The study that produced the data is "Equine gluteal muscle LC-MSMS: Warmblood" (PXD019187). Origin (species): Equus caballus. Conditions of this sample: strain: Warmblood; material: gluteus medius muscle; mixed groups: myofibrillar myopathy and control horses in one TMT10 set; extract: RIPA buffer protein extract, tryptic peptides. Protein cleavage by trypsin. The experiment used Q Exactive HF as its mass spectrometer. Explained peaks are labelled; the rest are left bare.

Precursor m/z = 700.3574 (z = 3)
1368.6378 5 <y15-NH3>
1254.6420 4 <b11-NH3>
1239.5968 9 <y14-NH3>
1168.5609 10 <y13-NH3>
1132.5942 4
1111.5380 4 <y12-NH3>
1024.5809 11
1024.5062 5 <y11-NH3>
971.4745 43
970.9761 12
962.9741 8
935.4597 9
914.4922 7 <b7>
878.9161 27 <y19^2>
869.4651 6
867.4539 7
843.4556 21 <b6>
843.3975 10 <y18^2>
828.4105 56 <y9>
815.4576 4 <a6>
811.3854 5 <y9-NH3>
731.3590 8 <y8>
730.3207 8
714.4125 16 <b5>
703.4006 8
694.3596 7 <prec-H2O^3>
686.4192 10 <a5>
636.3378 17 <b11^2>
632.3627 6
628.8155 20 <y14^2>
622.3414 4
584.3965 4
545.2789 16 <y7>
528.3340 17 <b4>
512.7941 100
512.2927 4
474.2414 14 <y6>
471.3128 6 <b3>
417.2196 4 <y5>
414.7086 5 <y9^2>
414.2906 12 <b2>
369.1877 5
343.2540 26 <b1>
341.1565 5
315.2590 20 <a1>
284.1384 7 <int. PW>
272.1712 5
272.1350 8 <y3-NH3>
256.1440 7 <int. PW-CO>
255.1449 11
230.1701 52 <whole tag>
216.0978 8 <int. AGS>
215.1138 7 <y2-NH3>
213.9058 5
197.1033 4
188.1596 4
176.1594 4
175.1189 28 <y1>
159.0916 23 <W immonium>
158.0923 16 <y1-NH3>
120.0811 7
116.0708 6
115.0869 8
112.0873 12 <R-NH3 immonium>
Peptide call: [TMT6plex]-LAGGWEAGSGRPWAGGAGGR
ID confidence: high, 99%
Mods: a TMT 6/10/11-plex tag on the N-terminus
Monoisotopic mass: 2098.0660 Da
Error: -7.4 ppm
Explained intensity: 64%
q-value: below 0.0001
Measured neutral mass: 2098.050 Da